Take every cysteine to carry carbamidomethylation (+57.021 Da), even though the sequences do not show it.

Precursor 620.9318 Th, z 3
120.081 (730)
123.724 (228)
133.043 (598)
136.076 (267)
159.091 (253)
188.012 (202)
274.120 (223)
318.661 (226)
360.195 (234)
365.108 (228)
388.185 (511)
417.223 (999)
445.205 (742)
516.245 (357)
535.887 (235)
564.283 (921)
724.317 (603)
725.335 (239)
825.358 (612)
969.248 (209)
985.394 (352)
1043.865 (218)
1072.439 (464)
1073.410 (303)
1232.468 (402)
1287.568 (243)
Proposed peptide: [Glu->pyro-Glu]-EYLGAICSCTCFGGQR
Confidence: 0.70
Could also be: none in contention
Neutral mass: 1859.774 Da
Fragment annotation:
  417.22 y4
  564.28 y5
  445.21 b4
  120.08 Imm-F
  825.36 y7
  724.32 y6
  133.04 Imm-C(cam)
  388.19 b3
  1072.44 y9
  1232.47 y10
  516.25 b5
  985.39 y8
  136.08 Imm-Y
  360.20 y3
  274.12 int. IC

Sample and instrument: The sample comes from Homo sapiens. The study compares the secreted proteome of human bone marrow mesenchymal stromal cells with that of leukocyte- and platelet-rich fibrin, an established growth-factor therapy, in the context of wound healing and regeneration. Conditioned media from three donors per group were analysed by label-free quantitative proteomics, with an additional pooled sample per group. Sample conditions: material: L-PRF conditioned medium; extract: conditioned medium, 3 kDa ultrafiltration. For digestion, trypsin was used. MS2 spectra: HCD, acquired on LTQ Orbitrap Elite.